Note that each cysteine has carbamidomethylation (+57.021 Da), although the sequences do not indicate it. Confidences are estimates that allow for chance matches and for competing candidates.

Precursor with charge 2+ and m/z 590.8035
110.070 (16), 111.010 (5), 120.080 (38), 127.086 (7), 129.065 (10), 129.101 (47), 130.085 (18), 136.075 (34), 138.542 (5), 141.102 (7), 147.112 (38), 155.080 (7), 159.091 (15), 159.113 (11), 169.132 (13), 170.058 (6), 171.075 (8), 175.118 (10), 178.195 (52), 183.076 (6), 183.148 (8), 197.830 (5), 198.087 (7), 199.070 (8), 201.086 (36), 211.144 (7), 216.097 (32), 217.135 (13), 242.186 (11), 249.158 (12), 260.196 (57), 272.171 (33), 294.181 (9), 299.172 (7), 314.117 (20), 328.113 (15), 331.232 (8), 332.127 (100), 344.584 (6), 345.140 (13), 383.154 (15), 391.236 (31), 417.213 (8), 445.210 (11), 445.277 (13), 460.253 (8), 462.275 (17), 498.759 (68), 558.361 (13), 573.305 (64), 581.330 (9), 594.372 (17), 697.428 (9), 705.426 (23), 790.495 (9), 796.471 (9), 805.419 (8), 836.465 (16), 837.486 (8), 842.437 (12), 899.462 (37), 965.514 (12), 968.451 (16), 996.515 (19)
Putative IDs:
#1 TNEMFINAIK (99%)
Formula: C52H85N13O16S; Mass error: -2.8 ppm; Intensity explained: 31%; Bonds covered: 8 of 9; From protein: Brefeldin A-inhibited guanine nucleotide-exchange protein 1 (ARFGEF1, Q9Y6D6); Protein's organism: Homo sapiens; Precursor neutral mass: 1179.592 Da; Order not fixed by the main ion series: T1-N2
Peak identities: {"y1": 147.112, "y2": 260.196, "y3": 331.232, "y4": 445.277, "y5": 558.361, "y6": 705.426, "y7": 836.465, "y8": 965.514, "b2": 216.097, "b3": 345.140, "y1-H2O": 129.101, "y1-NH3": 130.085, "y2-H2O": 242.186, "b2-H2O": 198.087, "b2-NH3": 199.070, "b3-NH3": 328.113, "internal INA": 299.172, "immonium F": 120.080}

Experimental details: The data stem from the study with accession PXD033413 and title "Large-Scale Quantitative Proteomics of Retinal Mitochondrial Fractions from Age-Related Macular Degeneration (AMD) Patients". Sampled organism(s): Homo sapiens. The sample: material: retinal pigment epithelium, organelle-enriched fraction; clinical group: no AMD (Minnesota Grading System stage 1). Peptides were generated by digestion with trypsin. The instrument used was Orbitrap Fusion Lumos.